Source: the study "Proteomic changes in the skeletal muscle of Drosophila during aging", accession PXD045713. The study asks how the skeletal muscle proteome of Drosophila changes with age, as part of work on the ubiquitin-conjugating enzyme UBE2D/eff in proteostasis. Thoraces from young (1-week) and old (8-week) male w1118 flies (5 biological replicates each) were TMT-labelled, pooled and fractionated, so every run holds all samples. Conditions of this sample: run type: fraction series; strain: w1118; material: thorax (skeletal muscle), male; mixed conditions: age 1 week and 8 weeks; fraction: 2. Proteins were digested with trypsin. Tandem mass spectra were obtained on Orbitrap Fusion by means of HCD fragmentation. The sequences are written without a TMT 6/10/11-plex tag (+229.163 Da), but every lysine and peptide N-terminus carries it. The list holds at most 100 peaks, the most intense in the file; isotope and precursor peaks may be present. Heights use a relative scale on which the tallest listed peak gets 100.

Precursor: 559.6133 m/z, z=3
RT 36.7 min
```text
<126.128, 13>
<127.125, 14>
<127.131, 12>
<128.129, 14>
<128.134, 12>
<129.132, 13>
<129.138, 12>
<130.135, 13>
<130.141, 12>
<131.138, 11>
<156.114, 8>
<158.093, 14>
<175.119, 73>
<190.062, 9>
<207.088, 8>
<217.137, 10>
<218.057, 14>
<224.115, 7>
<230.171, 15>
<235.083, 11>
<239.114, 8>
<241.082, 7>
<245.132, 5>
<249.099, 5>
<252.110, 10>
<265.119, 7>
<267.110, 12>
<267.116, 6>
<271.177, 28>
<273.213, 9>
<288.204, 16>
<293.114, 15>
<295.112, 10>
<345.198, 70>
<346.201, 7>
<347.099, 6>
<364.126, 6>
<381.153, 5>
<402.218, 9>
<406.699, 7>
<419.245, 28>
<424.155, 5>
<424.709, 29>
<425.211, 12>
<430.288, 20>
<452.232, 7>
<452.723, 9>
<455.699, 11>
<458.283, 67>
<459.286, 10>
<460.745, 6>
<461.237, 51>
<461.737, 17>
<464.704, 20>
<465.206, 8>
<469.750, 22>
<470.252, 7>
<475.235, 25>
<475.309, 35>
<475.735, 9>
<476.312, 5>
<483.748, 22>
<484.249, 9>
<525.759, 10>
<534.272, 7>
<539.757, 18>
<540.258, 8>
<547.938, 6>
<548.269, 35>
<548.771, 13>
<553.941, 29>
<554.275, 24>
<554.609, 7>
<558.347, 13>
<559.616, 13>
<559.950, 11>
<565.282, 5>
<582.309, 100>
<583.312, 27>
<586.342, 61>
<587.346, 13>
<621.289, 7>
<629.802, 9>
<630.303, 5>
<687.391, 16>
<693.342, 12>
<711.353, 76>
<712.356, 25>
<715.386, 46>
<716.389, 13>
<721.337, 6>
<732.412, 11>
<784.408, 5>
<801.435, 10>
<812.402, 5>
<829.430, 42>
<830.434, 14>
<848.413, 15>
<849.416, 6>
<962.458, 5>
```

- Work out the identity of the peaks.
  y(1) +R: 175.119
y(2) +I: 288.204
y(3) +M: 419.245
y(4) +Y: 582.309
y(5) +E: 711.353
y(6) +H: 848.413
y(6)²⁺: 424.709
y(7) +N: 962.458
b(1) +D: 345.198
b(2) +L: 458.283
b(3) +Q: 586.342
b(4) +E: 715.386
b(5) +N: 829.430
b(6)²⁺ +H: 483.748
b(7)²⁺ +E: 548.269
b(8)²⁺ +Y: 629.802
y(1)-NH3: 158.093
y(2)-NH3: 271.177
y(3)-NH3: 402.218
y(4)-NH3: 565.282
y(5)-H2O: 693.342
b(5)-NH3: 812.402
b(6)-NH3²⁺: 475.235
b(7)-NH3²⁺: 539.757
b(8)-NH3²⁺: 621.289
a(2): 430.288
a(4): 687.391
a(5): 801.435
p-NH3³⁺: 553.941
p³⁺: 559.616
internal MI-CO: 217.137
internal NH-CO: 224.115
internal HE-CO: 239.114
internal MI: 245.132
internal HE-H2O: 249.099
internal NH: 252.110
internal EY-CO: 265.119
internal HE: 267.110
internal YM-CO: 267.116
internal EY: 293.114
internal YM: 295.112
internal ENH: 381.153
internal EYM: 424.155
cleaved tag: 230.171
reporter: 126.128
reporter: 127.125
reporter: 127.131
reporter: 128.129
reporter: 128.134
reporter: 129.132
reporter: 129.138
reporter: 130.135
reporter: 130.141
reporter: 131.138
b(1) iso1: 346.201
y(6)²⁺ iso1: 425.211
b(2) iso1: 459.286
b(6)-NH3²⁺ iso1: 475.735
b(6)²⁺ iso1: 484.249
b(7)-NH3²⁺ iso1: 540.258
b(7)²⁺ iso1: 548.771
p-NH3³⁺ iso1: 554.275
p-NH3³⁺ iso2: 554.609
p³⁺ iso1: 559.950
y(4) iso1: 583.312
b(3) iso1: 587.346
b(8)²⁺ iso1: 630.303
y(5) iso1: 712.356
b(4) iso1: 716.389
b(5) iso1: 830.434
y(6) iso1: 849.416

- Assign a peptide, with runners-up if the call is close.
  DLQENHEYMIR (confidence 0.99)